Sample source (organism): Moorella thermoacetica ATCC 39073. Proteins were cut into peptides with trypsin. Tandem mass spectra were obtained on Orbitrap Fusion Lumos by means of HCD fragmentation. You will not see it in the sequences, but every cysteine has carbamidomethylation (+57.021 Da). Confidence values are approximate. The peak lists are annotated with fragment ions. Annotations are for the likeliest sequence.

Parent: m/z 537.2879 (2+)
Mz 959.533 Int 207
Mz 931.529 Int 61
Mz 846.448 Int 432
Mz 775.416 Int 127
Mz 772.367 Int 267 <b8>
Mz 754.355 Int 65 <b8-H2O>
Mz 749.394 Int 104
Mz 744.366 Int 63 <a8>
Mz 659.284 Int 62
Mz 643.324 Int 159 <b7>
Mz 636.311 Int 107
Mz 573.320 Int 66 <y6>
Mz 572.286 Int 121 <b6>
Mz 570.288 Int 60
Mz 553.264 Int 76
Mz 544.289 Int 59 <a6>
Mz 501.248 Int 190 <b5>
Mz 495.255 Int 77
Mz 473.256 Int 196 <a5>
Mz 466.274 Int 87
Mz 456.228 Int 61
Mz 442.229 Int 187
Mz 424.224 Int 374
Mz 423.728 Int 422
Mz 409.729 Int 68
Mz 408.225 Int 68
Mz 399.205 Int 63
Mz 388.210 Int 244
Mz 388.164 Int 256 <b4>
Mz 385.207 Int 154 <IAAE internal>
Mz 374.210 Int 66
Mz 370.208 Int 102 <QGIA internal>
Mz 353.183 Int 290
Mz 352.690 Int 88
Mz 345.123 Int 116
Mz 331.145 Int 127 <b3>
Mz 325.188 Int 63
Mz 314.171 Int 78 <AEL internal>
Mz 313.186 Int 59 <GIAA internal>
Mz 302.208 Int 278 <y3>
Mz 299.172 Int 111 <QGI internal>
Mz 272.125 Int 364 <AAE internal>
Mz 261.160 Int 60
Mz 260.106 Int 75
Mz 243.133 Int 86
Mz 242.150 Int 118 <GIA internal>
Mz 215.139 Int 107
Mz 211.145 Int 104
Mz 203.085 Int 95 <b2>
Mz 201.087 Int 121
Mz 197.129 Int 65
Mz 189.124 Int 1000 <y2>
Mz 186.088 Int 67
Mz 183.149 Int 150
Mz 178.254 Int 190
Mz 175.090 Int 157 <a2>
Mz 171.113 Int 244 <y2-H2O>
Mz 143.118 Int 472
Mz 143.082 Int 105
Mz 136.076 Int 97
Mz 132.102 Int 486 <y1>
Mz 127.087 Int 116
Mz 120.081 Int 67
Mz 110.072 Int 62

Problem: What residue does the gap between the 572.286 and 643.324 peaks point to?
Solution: The observed gap, 71.038, agrees with the residue mass of alanine (A), 71.037.

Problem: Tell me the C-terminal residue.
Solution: Leucine or isoleucine (L/I).

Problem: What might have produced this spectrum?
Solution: AMQGIAAELGL - 0.99

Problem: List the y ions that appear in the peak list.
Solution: y1, y2, y3 and y6.

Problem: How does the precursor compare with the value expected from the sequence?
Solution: m/z (calc) = 537.2866; error = +2.4 ppm.

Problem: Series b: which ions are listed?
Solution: b2, b3, b4, b5, b6, b7 and b8.

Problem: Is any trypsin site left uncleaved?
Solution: No missed cleavages.